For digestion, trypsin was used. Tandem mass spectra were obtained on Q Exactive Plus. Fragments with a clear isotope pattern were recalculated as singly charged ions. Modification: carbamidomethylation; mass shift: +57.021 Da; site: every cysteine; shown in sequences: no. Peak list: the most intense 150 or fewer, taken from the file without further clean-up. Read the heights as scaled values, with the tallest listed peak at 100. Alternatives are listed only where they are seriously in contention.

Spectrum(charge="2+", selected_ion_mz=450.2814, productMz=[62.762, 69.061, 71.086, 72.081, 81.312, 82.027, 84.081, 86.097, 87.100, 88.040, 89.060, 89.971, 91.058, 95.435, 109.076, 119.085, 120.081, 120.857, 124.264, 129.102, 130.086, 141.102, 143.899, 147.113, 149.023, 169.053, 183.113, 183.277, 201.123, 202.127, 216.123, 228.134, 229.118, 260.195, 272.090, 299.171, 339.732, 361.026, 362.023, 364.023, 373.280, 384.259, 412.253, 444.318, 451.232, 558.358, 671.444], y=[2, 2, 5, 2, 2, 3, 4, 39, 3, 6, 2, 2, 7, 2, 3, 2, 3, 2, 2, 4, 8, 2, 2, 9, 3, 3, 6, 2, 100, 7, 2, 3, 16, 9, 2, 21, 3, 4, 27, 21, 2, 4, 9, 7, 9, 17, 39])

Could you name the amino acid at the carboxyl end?
Lysine, i.e. K.

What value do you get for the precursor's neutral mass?
898.548 Da, i.e. (m/z − 1.00728) × 2.

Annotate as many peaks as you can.
84.08 K-NH3 immonium, 86.10 L/I immonium, 87.10 L/I immonium isotope, 88.04 a1, 129.10 y1-H2O, 130.09 y1-NH3, 147.11 y1, 201.12 a2, 202.13 a2 isotope, 228.13 int. LN, 229.12 b2, 260.20 y2, 299.17 int. LNA, 373.28 y3, 412.25 int. LLNA, 444.32 y4, 558.36 y5, 671.44 y6

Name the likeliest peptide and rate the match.
DLLNALLK (very high, 99%)

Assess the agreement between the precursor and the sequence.
Computed m/z 450.2817, giving -0.6 ppm error.

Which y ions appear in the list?
y1, y2, y3, y4, y5 and y6.

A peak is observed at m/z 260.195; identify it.
Ion y2 is the peak at m/z 260.195: the last 2 residues (LK), charge 1+.

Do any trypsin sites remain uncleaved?
No.